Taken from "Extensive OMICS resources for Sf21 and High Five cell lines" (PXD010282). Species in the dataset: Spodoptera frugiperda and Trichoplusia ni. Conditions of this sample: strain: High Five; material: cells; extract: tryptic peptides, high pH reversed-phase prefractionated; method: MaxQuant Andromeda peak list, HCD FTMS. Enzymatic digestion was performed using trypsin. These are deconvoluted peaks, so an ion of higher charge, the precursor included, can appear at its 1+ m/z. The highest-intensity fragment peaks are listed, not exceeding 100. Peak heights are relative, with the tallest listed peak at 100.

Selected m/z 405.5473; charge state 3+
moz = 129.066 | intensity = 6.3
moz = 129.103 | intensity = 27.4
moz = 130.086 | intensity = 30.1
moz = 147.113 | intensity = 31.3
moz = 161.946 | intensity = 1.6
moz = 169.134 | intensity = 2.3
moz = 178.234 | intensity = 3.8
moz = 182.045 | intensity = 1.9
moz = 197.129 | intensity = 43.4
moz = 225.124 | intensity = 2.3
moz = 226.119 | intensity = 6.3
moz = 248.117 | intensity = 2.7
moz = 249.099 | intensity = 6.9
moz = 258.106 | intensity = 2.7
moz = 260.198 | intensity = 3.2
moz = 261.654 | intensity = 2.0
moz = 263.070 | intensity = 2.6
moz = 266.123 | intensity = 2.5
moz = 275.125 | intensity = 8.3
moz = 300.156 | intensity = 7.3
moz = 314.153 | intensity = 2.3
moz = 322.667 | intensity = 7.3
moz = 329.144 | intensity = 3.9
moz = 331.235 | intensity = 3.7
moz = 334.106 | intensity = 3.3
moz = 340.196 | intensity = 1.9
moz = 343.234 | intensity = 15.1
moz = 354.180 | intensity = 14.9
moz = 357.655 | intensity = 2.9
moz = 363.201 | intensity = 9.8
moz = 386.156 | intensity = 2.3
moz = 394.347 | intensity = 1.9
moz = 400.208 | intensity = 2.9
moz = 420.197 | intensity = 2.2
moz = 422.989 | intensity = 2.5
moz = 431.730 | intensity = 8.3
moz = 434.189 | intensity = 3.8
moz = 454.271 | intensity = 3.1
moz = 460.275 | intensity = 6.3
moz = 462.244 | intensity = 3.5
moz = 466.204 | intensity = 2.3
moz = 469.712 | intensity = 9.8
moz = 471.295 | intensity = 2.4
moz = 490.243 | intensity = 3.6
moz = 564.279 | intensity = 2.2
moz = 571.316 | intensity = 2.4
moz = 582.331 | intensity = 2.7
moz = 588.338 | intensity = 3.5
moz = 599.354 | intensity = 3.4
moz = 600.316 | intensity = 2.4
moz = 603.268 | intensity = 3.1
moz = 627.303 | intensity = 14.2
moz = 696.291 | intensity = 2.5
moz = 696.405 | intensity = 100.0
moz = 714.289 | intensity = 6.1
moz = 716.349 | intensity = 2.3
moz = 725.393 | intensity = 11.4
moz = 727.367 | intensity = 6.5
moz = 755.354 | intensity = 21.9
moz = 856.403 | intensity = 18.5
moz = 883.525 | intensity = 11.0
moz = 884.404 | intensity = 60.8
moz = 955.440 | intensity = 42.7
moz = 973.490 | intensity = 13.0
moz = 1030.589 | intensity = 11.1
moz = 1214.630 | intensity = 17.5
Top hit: (pyro)-QIQHHQEAIK
ID confidence: secure
Mods: cyclisation to pyroglutamate on the N-terminus
Calculated monoisotopic mass: 1213.6204 Da
Precursor error: -0.2 ppm
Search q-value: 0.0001
From protein: Regulatory protein zeste (LOC113496584, A0A7E5VTL3)
Position in protein: 383-392
Species: Trichoplusia ni
Residues the ladder does not order: Q1-I2
Fragment ions:
- b7, 884.404
- a2, 197.129
- b8, 955.440
- y1, 147.113
- y1-NH3, 130.086
- y1-H2O, 129.103
- b6, 755.354
- a7, 856.403
- parent, 1214.630
- b5, 627.303
- y8-NH3, 973.490
- y6, 725.393
- b8-NH3++, 469.712
- y6++, 363.201
- y7++, 431.730
- HH internal, 275.125
- a6, 727.367
- y4, 460.275
- QEA internal, 329.144
- b7-NH3++, 434.189
- y3, 331.235
- b4, 490.243
- a4, 462.244
- y5, 588.338
- y2, 260.198
- QH internal, 266.123
- y5-NH3, 571.316
- HQEA internal, 466.204
- b5++, 314.153
- b2, 225.124